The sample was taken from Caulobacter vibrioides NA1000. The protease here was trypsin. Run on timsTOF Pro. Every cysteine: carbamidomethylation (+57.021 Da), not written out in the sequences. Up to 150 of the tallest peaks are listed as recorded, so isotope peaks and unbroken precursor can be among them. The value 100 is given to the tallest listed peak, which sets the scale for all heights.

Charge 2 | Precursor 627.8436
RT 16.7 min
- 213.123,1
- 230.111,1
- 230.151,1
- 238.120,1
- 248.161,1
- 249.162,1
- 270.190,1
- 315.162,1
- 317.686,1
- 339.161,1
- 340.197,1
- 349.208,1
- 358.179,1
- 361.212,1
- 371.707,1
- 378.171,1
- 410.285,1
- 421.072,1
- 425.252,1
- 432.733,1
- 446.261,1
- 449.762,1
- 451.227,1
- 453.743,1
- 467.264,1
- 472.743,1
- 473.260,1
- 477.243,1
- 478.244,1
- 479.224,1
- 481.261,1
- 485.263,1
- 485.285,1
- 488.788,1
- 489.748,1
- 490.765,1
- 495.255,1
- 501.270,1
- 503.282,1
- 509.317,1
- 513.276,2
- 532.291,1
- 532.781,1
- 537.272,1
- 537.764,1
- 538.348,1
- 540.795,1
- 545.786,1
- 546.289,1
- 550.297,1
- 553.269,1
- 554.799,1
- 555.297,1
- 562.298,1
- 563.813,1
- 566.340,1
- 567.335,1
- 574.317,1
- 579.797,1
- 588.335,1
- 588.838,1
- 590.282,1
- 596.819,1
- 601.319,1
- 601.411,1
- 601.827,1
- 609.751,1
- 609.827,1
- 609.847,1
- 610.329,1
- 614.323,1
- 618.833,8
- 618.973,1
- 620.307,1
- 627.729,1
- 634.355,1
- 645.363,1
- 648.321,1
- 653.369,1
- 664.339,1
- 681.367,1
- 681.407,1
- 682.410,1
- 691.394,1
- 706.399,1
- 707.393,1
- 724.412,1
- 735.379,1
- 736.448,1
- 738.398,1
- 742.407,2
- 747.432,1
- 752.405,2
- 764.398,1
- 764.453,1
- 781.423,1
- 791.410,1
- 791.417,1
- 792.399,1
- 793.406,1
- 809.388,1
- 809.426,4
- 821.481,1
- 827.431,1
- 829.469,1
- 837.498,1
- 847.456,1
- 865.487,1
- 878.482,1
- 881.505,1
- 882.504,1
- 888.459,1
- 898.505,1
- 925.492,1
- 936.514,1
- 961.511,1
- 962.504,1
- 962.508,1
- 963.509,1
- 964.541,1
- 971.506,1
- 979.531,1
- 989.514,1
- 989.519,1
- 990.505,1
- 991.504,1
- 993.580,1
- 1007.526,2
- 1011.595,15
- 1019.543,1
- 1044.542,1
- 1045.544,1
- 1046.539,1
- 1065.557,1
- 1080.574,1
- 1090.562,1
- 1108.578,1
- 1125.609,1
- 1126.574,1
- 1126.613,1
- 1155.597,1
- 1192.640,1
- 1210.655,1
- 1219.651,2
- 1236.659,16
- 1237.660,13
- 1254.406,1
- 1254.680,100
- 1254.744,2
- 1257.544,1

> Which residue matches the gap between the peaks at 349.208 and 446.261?
The step is 97.053; proline (P) has residue mass 97.053 and matches it.

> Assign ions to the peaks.
230.151: y2-H2O
248.161: y2
349.208: y3
371.707: y8++
446.261: y4
449.762: y9++
453.743: b9++
485.285: a4
495.255: int. PAAGPT
503.282: y5
513.276: b4
545.786: b11-H2O++
546.289: b11-H2O++ 13C
563.813: y11++
574.317: y6
610.329: b5
618.833: p-H2O++
653.369: a6
664.339: b6-NH3
681.367: b6
724.412: a7
735.379: b7-NH3
742.407: y8
752.405: b7
791.417: b8-H2O
792.399: b8-NH3
793.406: b8-NH3 13C
809.426: b8
898.505: y9
979.531: a10
989.514: b10-H2O
990.505: b10-NH3
991.504: b10-NH3 13C
993.580: y10-H2O
1007.526: b10
1011.595: y10
1080.574: a11
1090.562: b11-H2O
1108.578: b11
1254.680: p

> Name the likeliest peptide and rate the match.
QDLRPAAGPTTK
Match probability: 0.99